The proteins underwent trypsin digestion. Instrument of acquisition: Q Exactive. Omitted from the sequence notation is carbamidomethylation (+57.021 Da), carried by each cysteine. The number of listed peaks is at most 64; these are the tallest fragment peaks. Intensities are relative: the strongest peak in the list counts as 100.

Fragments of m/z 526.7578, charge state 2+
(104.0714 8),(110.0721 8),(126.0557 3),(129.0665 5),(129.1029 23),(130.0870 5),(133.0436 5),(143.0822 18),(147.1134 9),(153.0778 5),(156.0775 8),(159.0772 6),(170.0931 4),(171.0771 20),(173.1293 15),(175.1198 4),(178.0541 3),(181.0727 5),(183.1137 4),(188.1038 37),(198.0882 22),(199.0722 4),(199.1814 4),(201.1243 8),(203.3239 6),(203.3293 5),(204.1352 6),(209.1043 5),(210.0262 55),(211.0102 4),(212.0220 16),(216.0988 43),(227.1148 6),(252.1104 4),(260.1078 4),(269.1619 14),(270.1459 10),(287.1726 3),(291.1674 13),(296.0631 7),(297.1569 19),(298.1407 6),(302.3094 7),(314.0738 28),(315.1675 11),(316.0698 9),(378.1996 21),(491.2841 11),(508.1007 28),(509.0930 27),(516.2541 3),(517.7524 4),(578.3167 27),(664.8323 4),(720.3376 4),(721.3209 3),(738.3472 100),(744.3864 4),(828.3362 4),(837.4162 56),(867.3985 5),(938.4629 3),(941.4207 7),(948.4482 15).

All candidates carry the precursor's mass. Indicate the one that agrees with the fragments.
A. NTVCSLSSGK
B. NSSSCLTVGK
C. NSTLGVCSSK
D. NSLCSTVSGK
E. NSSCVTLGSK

Candidate A. Matched b and y ion counts: 11 for A, 3 for B, 2 for C, 8 for D and 3 for E.

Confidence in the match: 0.99
Peak labels: 147.1134 -> y_1 | 204.1352 -> y_2 | 291.1674 -> y_3 | 378.1996 -> y_4 | 491.2841 -> y_5 | 578.3167 -> y_6 | 738.3472 -> y_7 | 837.4162 -> y_8 | 938.4629 -> y_9 | 216.0988 -> b_2 | 315.1675 -> b_3 | 129.1029 -> y_1-H2O | 130.0870 -> y_1-NH3 | 720.3376 -> y_7-H2O | 721.3209 -> y_7-NH3 | 198.0882 -> b_2-H2O | 199.0722 -> b_2-NH3 | 297.1569 -> b_3-H2O | 298.1407 -> b_3-NH3 | 188.1038 -> a_2 | 287.1726 -> a_3 | 517.7524 -> prec-H2O^2+ | 173.1293 -> TV-CO internal | 183.1137 -> TV-H2O internal | 201.1243 -> TV internal | 260.1078 -> VC internal | 133.0436 -> imm(C(cam))